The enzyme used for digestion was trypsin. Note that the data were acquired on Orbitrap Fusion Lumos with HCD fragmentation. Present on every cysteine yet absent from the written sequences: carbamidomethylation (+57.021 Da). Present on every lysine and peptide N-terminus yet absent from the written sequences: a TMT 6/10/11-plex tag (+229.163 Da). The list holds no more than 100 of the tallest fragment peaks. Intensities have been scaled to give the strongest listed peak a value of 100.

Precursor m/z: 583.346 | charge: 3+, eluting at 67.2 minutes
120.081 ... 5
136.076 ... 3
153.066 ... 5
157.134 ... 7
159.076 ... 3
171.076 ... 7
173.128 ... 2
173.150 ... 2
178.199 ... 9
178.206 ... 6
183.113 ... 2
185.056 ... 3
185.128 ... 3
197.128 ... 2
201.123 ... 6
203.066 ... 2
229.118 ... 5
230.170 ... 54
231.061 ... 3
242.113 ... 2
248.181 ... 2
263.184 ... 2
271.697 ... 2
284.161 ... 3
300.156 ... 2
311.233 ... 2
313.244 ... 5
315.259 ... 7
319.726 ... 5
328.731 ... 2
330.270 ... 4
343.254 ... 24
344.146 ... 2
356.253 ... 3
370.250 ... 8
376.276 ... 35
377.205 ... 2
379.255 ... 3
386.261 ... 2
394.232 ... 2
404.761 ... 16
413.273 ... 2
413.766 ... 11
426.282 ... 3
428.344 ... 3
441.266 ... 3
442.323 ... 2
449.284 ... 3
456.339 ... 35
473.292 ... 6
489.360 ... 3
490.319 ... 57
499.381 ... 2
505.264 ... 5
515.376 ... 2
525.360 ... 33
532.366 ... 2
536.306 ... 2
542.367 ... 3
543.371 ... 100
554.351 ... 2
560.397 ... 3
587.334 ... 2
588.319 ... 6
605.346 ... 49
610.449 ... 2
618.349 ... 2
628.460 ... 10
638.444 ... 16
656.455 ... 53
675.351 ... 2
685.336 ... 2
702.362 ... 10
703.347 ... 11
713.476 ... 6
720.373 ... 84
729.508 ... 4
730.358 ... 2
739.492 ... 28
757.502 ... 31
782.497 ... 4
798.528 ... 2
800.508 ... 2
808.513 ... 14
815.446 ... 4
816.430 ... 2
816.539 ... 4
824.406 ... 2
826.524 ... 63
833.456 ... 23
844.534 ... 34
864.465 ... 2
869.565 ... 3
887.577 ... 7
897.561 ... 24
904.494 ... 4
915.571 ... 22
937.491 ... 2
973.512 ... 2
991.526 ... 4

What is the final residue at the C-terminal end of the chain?
K (lysine).

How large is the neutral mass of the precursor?
With 1.00728 as the proton mass, (m/z − 1.00728) × 3 = 1747.016 Da.

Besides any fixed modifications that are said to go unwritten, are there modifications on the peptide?
No, none.

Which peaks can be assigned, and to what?
376.276 -> y1, 490.319 -> y2, 605.346 -> y3, 720.373 -> y4, 833.456 -> y5, 904.494 -> y6, 991.526 -> y7, 343.254 -> b1, 456.339 -> b2, 543.371 -> b3, 656.455 -> b4, 757.502 -> b5, 844.534 -> b6, 915.571 -> b7, 473.292 -> y2-NH3, 587.334 -> y3-H2O, 588.319 -> y3-NH3, 702.362 -> y4-H2O, 703.347 -> y4-NH3, 815.446 -> y5-H2O, 816.430 -> y5-NH3, 973.512 -> y7-H2O, 525.360 -> b3-H2O, 638.444 -> b4-H2O, 739.492 -> b5-H2O, 826.524 -> b6-H2O, 897.561 -> b7-H2O, 315.259 -> a1, 428.344 -> a2, 515.376 -> a3, 628.460 -> a4, 729.508 -> a5, 816.539 -> a6, 887.577 -> a7, 157.134 -> internal AL-CO, 159.076 -> internal SA, 173.128 -> internal IS-CO, 183.113 -> internal IS-H2O, 185.128 -> internal AL, 201.123 -> internal IS, 203.066 -> internal DD-CO, 229.118 -> internal LD, 231.061 -> internal DD, 300.156 -> internal ALD, 344.146 -> internal LDD, 230.170 -> whole tag

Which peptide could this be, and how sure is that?
LISLTSALDDNK
Estimated confidence: 99%

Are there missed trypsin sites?
It has none.

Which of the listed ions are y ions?
y1, y2, y3, y4, y5, y6 and y7.